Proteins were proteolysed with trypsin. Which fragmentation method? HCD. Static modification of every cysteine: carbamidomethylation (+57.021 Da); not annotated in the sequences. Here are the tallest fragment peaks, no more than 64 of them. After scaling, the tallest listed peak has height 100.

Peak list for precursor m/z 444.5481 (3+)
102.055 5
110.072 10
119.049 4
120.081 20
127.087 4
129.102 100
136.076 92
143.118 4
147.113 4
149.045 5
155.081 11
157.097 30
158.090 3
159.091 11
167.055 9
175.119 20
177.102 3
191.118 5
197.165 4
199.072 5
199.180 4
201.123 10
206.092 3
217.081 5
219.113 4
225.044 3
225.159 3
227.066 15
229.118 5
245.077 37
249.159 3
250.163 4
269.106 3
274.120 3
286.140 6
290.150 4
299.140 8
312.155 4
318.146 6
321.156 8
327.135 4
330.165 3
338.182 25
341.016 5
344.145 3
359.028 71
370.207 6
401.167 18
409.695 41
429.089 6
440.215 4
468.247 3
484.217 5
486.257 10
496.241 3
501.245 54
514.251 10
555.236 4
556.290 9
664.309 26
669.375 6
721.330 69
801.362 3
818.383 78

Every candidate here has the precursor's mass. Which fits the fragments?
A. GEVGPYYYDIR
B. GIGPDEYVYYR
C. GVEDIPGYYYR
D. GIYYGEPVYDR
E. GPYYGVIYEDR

C, peptide GVEDIPGYYYR.

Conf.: 99%
Peak labels:
imm E: 102.055
int. PG-CO: 127.087
a2: 129.102
imm Y: 136.076
int. PG: 155.081
b2: 157.097
y1-NH3: 158.090
y1: 175.119
int. VE-CO: 201.123
int. ED-CO: 217.081
int. ED-H2O: 227.066
int. VE: 229.118
int. ED: 245.077
b3: 286.140
int. YY-CO: 299.140
int. PGY: 318.146
y2-NH3: 321.156
int. YY: 327.135
y2: 338.182
int. VED: 344.145
b4: 401.167
y6(2+): 409.695
y3-NH3: 484.217
a5: 486.257
b5-H2O: 496.241
y3: 501.245
b5: 514.251
y4: 664.309
y5: 721.330
y6-NH3: 801.362
y6: 818.383